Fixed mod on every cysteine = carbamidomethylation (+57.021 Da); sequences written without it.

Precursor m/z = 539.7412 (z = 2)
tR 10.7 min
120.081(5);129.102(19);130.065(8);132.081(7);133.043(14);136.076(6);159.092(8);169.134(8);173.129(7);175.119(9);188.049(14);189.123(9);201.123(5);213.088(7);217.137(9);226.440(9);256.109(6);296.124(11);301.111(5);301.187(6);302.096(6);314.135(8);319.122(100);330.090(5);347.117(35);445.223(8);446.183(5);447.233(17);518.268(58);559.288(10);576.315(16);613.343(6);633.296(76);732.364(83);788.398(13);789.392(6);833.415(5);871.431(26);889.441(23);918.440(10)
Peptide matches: {"CWVDAGTNR": "near certain, 99%"}
Molecular formula: C44H67N15O15S
Calculated mass: 1077.4662 Da
Matched intensity: 60%
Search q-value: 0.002
Termini: one end was not made by the enzyme
Peak annotations: a1 = 133.043; imm. W = 159.092; y1 = 175.119; a2 = 319.122; b2 = 347.117; b3 = 446.183; y4 = 447.233; y5 = 518.268; y6 = 633.296; y7 = 732.364; y8 = 918.440

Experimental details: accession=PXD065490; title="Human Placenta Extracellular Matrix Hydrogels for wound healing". The sample was sourced from Homo sapiens. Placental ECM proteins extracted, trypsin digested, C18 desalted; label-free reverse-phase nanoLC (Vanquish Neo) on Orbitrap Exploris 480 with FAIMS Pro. Experimental condition: material: decellularized placental extracellular matrix. Digestion of the proteins employed trypsin. Spectra were acquired on Orbitrap Exploris 480.